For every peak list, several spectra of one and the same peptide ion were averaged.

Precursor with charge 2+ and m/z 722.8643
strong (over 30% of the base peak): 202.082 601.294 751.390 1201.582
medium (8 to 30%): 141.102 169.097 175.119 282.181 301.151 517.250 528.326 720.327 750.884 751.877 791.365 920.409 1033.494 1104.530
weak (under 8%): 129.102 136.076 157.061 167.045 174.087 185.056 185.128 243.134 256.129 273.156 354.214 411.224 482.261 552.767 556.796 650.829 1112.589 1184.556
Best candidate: SNVPALEAC(diox)PQKR
Confidence: probable, 90%
Modified residues: dioxidation on C9 | Formula: C59H101N19O21S | Explained intensity: 31% | Backbone bonds with an ion: 4 of 12 | Species: Escherichia coli
Assignments:
202.082,b2
175.119,y1
528.326,y4
301.151,b3
282.181,internal PAL
411.224,internal PALE
185.056,b2-NH3
174.087,a2
273.156,a3
482.261,internal PALEA
354.214,internal PQK

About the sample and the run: Sample species: Escherichia coli. The method of fragmentation was HCD.